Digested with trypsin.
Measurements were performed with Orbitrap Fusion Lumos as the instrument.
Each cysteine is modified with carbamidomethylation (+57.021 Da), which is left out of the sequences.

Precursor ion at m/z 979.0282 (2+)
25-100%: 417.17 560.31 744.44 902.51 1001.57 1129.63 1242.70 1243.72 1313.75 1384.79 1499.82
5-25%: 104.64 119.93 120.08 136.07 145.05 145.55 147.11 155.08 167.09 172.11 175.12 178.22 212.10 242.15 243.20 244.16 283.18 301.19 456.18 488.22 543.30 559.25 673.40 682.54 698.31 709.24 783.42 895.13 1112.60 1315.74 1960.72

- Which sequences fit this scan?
  VGPGFDAALQVSAAIGTNLR
How sure: 0.99

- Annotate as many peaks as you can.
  {"immonium F": 120.08, "internal GP": 155.08, "y1": 175.12, "internal GPG": 212.10, "internal LQ": 242.15, "internal PGFD": 417.17, "internal PGFDAA": 559.25, "y5": 560.31, "y6": 673.40, "y7": 744.44, "y9": 902.51, "y10": 1001.57, "y11-NH3": 1112.60, "y11": 1129.63, "y13": 1313.75, "y14": 1384.79, "y15": 1499.82}

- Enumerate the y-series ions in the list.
  y1, y5, y6, y7, y9, y10, y11, y13, y14 and y15.